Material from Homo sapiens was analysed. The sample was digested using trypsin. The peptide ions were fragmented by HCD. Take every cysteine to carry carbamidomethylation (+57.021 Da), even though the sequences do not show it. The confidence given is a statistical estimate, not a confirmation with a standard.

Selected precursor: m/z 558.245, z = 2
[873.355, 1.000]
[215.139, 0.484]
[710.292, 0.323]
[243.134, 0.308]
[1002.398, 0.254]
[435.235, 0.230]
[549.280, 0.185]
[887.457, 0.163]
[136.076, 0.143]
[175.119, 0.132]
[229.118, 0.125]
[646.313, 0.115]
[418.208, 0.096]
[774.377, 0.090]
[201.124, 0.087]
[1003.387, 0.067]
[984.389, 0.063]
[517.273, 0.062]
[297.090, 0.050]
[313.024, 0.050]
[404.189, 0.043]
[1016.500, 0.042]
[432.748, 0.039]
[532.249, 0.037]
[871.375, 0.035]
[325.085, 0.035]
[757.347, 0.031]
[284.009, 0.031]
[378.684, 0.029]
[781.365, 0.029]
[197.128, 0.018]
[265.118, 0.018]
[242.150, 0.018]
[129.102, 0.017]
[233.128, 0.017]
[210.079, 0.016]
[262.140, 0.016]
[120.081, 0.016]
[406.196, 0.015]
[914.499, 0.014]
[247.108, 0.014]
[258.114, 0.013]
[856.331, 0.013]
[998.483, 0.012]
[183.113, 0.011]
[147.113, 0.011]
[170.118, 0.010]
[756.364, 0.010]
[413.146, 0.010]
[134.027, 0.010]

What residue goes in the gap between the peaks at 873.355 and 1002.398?
A difference of 129.043 is observed; it matches glutamate (E), residue mass 129.043.

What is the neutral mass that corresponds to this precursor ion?
By the relation M = (m/z − 1.00728) × 2, M is 1114.475 Da.

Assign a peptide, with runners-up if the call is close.
LEYCN(+0.98)PYR, 0.99

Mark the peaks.
136.076 → imm(Y)
175.119 → y1
215.139 → a2
243.134 → b2
406.196 → b3
418.208 → y3-NH3
435.235 → y3
532.249 → y4-H2O
710.292 → y5
856.331 → y6-NH3
873.355 → y6
984.389 → y7-H2O
1002.398 → y7

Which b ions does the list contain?
b2 and b3.

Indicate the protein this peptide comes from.
Ferrochelatase, mitochondrial (FECH, P22830), residues 291 to 298.

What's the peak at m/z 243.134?
Peak at m/z 243.134, assigned b2: the first 2 residues (LE), charge 1+.

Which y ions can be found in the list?
y1, y3, y5, y6 and y7.